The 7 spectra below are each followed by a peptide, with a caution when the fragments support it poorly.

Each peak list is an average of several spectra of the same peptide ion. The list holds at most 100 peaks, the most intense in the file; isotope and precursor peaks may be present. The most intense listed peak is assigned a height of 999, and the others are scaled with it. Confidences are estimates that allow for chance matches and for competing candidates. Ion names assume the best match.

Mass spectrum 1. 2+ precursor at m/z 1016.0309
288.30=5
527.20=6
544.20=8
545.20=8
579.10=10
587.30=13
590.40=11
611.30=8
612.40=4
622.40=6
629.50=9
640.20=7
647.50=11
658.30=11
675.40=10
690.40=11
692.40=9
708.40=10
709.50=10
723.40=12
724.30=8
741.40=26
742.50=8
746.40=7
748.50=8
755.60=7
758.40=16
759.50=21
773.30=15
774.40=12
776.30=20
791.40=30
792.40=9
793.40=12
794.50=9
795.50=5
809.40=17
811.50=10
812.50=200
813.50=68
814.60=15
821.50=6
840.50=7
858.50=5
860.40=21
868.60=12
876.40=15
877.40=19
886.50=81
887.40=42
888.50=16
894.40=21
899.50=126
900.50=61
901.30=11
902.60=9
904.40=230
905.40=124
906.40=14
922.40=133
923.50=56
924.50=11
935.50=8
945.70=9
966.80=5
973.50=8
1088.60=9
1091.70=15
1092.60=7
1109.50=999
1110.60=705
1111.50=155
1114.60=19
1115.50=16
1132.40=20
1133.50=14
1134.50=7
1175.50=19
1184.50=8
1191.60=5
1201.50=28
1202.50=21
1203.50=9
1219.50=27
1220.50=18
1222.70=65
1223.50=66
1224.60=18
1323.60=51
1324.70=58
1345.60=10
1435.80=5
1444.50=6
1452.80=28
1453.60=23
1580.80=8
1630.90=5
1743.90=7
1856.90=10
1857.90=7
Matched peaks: y6 (812.50) | y7 (899.50) | y9 (1109.50) | y10 (1222.70) | y12 (1452.80) | b8 (922.40) | b10 (1132.40) | b11 (1219.50) | b8-H2O (904.40) | b11-H2O (1201.50) | a8 (894.40) | y6 13C (813.50) | y7 13C (900.50) | b8 13C (923.50) | y9 13C (1110.60) | b10 13C (1133.50) | b11 13C (1220.50)
Proposed peptide: YTGEQETLPLSPQWILR, secure
Backbone bonds with an ion: 5 of 16
Residues the ladder does not order: Y1-Q5, E6-T7, P9-L10, P12-R17

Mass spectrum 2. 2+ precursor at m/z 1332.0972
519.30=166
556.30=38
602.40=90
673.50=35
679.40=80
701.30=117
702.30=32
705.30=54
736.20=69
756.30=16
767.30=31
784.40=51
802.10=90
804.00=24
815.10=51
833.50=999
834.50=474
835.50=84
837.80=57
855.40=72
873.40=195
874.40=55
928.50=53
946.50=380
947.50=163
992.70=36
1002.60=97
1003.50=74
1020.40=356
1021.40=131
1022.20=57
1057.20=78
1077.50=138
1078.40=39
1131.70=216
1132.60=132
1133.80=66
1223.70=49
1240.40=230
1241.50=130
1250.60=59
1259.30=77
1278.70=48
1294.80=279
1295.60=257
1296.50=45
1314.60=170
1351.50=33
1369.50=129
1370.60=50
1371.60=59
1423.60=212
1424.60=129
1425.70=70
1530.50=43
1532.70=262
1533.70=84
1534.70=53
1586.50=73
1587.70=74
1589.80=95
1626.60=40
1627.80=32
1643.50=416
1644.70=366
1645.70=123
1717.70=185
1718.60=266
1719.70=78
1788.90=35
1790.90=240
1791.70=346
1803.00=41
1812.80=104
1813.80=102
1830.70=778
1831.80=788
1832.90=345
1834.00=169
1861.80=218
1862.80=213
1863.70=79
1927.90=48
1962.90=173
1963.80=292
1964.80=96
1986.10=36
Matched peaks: y5 (519.30) | y6 (679.40) | y7 (736.20) | y8 (833.50) | y9 (946.50) | y11 (1131.70) | y12 (1294.80) | y13 (1423.60) | y15 (1643.50) | y16 (1790.90) | y17 (1861.80) | y18 (1962.90) | b5 (602.40) | b6 (701.30) | b7 (802.10) | b8 (873.40) | b9 (1020.40) | b10 (1077.50) | b11 (1240.40) | b12 (1369.50) | b13 (1532.70) | b14 (1589.80) | b15 (1717.70) | b16 (1830.70) | b17 (1927.90) | y9-H2O (928.50) | y15-NH3 (1626.60) | b7-H2O (784.40) | b8-H2O (855.40) | b9-H2O (1002.60) | b12-H2O (1351.50) | b16-H2O (1812.80) | b6 13C (702.30) | y8 13C (834.50) | b8 13C (874.40) | y9 13C (947.50) | b9-H2O 13C (1003.50) | b9 13C (1021.40) | b10 13C (1078.40) | y11 13C (1132.60) | b11 13C (1241.50) | b12 13C (1370.60) | y13 13C (1424.60) | b13 13C (1533.70) | y15 13C (1644.70) | b16 13C (1831.80) | y17 13C (1862.80)
Proposed peptide: YHDADVTAFGYEYGQLPGC[Carbamidomethyl]PAGFK, secure
Backbone bonds with an ion: 15 of 23
Residues the ladder does not order: Y1-D5, P20-K24

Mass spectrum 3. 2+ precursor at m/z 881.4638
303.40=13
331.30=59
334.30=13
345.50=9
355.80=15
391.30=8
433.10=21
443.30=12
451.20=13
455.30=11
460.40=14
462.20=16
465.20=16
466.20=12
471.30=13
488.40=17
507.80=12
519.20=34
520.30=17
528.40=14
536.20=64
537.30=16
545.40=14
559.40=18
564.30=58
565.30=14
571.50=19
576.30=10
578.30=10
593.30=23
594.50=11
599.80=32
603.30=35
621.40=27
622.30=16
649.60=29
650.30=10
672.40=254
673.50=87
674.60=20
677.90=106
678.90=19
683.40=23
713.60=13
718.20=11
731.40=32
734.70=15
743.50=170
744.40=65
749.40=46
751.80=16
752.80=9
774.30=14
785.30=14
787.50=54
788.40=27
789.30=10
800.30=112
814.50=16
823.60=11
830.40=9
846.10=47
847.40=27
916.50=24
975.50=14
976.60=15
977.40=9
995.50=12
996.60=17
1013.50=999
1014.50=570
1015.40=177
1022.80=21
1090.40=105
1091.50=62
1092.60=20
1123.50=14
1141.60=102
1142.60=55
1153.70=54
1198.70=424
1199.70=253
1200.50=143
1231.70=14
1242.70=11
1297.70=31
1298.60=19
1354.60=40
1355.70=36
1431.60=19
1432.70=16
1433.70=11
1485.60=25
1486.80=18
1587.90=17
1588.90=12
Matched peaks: y3 (331.30) | y6 (672.40) | y7 (787.50) | y8 (916.50) | y9 (1013.50) | y10 (1141.60) | y11 (1198.70) | y11 2+ (599.80) | y12 (1297.70) | y12 2+ (649.60) | y13 (1354.60) | y13 2+ (677.90) | y14 (1485.60) | y14 2+ (743.50) | y15 2+ (800.30) | b5 (564.30) | b6 (621.40) | b7 (749.40) | b10 (1090.40) | b6-H2O (603.30) | b7-H2O (731.40) | a5 (536.20) | a6 (593.30) | b5 13C (565.30) | y6 13C (673.50) | y7 13C (788.40) | y9 13C (1014.50) | b10 13C (1091.50) | y10 13C (1142.60) | y11 13C (1199.70) | y12 13C (1298.60) | y13 13C (1355.70)
Proposed peptide: YLMGVGKPEDLVEGVR, secure
Backbone bonds with an ion: 11 of 15
Residues the ladder does not order: L11-E13, G14-R16

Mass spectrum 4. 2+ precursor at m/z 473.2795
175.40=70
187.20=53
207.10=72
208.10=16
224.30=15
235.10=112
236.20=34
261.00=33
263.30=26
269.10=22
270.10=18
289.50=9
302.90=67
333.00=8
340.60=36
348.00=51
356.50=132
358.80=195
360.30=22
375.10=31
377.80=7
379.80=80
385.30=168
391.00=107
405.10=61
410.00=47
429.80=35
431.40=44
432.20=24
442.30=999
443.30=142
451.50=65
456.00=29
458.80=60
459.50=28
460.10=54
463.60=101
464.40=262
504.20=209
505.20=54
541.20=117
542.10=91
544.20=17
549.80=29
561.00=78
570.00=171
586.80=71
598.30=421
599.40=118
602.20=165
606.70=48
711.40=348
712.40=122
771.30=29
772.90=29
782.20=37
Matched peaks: y3 (385.30) | y4 (442.30) | y5 (541.20) | y6 (598.30) | y7 (711.40) | y7 2+ (356.50) | b2 (235.10) | b3 (348.00) | b4 (405.10) | b5 (504.20) | b8 (771.30) | a2 (207.10) | precursor-H2O 2+ (464.40) | y4 13C (443.30) | b5 13C (505.20) | y6 13C (599.40) | y7 13C (712.40)
Proposed peptide: YALGVGPLR, secure
Backbone bonds with an ion: 6 of 8
Residues the ladder does not order: Y1-A2, P7-L8

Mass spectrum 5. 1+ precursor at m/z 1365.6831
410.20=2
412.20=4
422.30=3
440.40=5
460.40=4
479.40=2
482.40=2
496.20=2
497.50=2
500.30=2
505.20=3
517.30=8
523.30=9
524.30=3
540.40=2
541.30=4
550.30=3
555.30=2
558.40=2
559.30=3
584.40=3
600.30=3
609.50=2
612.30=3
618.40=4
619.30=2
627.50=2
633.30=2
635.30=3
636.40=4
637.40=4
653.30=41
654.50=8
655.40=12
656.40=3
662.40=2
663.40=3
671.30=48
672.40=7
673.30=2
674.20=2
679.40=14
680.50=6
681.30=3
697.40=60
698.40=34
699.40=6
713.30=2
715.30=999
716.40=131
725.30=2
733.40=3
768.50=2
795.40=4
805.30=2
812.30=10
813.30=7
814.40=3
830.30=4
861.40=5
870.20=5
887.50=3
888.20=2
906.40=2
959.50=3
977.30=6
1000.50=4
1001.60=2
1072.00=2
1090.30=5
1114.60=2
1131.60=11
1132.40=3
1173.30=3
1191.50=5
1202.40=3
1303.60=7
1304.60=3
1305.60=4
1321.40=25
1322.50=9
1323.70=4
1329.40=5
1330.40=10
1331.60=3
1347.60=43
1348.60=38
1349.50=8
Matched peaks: y7 (715.30) | precursor-H2O (1347.60) | y7 13C (716.40)
Proposed peptide: YAMIGDPTGALTR, uncertain

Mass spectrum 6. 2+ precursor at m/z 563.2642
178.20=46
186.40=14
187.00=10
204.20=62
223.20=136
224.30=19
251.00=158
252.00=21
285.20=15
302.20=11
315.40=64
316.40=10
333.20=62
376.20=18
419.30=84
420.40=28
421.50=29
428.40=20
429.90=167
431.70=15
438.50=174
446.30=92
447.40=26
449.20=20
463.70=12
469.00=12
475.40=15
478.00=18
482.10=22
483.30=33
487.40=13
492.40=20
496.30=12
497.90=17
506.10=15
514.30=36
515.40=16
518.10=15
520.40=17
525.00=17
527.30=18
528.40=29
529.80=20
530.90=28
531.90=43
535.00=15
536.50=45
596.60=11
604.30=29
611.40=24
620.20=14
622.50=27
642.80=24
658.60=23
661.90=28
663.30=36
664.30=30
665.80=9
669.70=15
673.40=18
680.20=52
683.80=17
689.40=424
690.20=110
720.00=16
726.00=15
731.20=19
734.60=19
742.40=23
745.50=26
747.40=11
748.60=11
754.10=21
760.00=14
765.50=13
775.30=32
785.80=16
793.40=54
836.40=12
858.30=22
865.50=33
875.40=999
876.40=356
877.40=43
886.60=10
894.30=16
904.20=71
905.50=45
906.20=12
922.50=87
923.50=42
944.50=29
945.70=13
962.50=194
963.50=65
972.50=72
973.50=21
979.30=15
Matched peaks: y2 (204.20) | y3 (333.20) | y4 (446.30) | y6 (689.40) | y7 (875.40) | y7 2+ (438.50) | y8 (962.50) | b2 (251.00) | b6 (793.40) | b7 (922.50) | y8-H2O (944.50) | b3-H2O (419.30) | b5-NH3 (663.30) | b6-H2O (775.30) | b7-NH3 (905.50) | a2 (223.20) | b3-H2O 13C (420.40) | y4 13C (447.40) | y7 13C (876.40) | b7 13C (923.50) | y8 13C (963.50)
Proposed peptide: YSWDQLEGK, secure
Backbone bonds with an ion: 6 of 8
Residues the ladder does not order: D4-Q5, G8-K9

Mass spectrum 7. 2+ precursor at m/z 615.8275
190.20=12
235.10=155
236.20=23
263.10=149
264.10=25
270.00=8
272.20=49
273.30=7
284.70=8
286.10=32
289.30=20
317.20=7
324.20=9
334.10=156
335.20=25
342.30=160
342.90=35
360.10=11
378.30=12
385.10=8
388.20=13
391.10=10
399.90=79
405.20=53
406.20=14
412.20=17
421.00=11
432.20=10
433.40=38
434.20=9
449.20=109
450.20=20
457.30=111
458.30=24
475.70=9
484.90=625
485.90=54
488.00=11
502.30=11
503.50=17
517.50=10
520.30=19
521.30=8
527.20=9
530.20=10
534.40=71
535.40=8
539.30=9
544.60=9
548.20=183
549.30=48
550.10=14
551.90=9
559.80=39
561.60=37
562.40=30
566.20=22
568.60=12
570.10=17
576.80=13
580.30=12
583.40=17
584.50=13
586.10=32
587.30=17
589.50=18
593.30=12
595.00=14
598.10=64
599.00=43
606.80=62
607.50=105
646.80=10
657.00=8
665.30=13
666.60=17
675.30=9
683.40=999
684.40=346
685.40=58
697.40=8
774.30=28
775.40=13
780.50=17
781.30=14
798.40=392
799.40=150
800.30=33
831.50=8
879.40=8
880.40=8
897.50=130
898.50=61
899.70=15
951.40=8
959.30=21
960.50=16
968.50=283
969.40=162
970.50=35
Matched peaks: y2 (272.20) | y4 (457.30) | y6 (683.40) | y6 2+ (342.30) | y7 (798.40) | y7 2+ (399.90) | y8 (897.50) | y8 2+ (449.20) | y9 (968.50) | y9 2+ (484.90) | y10 2+ (534.40) | b2 (263.10) | b3 (334.10) | b5 (548.20) | b7 (774.30) | a2 (235.10) | a4 (405.20) | precursor-H2O 2+ (606.80) | y4 13C (458.30) | b5 13C (549.30) | y6 13C (684.40) | b7 13C (775.40) | y7 13C (799.40) | y8 13C (898.50) | y9 13C (969.40)
Proposed peptide: YVAVDPEGKPR, secure
Backbone bonds with an ion: 7 of 10
Residues the ladder does not order: P6-E7, G8-K9, P10-R11

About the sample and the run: Biological source: Escherichia coli. These are CID spectra. Fragment tolerance: 0.5 m/z.